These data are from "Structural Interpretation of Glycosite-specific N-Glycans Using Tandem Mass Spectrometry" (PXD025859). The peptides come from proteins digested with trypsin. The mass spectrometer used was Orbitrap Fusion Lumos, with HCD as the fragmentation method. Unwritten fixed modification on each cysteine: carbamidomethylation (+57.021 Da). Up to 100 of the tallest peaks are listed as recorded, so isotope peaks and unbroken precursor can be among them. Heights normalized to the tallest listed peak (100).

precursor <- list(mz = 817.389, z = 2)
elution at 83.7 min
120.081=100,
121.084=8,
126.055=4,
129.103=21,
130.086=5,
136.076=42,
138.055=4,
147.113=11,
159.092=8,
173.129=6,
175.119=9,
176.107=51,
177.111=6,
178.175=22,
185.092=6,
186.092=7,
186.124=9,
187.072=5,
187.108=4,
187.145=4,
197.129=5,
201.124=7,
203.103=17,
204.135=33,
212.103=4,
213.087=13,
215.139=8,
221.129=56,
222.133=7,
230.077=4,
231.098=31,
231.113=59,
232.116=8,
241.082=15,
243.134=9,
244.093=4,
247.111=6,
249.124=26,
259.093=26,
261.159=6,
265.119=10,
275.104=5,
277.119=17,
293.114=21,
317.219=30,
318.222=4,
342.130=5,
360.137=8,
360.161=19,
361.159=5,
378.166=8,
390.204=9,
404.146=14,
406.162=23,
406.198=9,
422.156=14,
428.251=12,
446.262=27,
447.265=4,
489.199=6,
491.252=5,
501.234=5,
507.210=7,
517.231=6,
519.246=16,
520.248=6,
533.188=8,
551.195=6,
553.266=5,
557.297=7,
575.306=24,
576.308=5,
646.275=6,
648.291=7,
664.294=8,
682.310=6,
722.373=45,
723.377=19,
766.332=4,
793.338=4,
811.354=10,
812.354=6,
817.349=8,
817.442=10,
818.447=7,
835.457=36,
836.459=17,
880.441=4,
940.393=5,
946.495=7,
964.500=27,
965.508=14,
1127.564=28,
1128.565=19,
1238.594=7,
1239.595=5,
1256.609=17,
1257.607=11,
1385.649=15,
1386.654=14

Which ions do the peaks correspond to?
y1 = 147.113 | y2 = 204.135 | y3 = 317.219 | y4 = 446.262 | y5 = 575.306 | y6 = 722.373 | y7 = 835.457 | y8 = 964.500 | y9 = 1127.564 | y10 = 1256.609 | y11 = 1385.649 | b2 = 249.124 | b3 = 378.166 | b4 = 507.210 | y1-H2O = 129.103 | y1-NH3 = 130.086 | y2-H2O = 186.124 | y2-NH3 = 187.108 | y4-H2O = 428.251 | y5-H2O = 557.297 | y8-H2O = 946.495 | y10-H2O = 1238.594 | b2-H2O = 231.113 | b4-H2O = 489.199 | a2 = 221.129 | int TE-CO = 203.103 | int TE-H2O = 213.087 | int Q(deam)L-CO = 215.139 | int TE = 231.098 | int EE-H2O = 241.082 | int Q(deam)L = 243.134 | int EE = 259.093 | int LF = 261.159 | int EY-CO = 265.119 | int EY-H2O = 275.104 | int FE = 277.119 | int EY = 293.114 | int Q(deam)LF = 390.204 | int EEY-H2O = 404.146 | int FEE = 406.162 | int YQ(deam)L = 406.198 | int EEY = 422.156 | int Q(deam)LFE = 519.246 | int EEYQ(deam) = 551.195 | int YQ(deam)LF = 553.266 | immonium F = 120.081 | immonium Y = 136.076 | immonium F M+1 = 121.084 | a2 M+1 = 222.133 | b2-H2O M+1 = 232.116 | y3 M+1 = 318.222 | y4 M+1 = 447.265 | int Q(deam)LFE M+1 = 520.248 | y5 M+1 = 576.308 | y6 M+1 = 723.377 | y7 M+1 = 836.459 | y8 M+1 = 965.508 | y9 M+1 = 1128.565 | y10-H2O M+1 = 1239.595 | y10 M+1 = 1257.607 | y11 M+1 = 1386.654

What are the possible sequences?
FTEEYQ(deam)LFEELGK
Chance of being right: 0.99
Alternatives: none close

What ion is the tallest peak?
The identity of the m/z 120.081 peak is immonium F: the immonium ion of phenylalanine.

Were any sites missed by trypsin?
No, none.

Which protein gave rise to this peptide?
Calcium/calmodulin-dependent protein kinase type II subunit alpha (CAMK2A, Q9UQM7, Homo sapiens), residues 9 to 21; the same sequence is also encoded elsewhere (other genes: 5).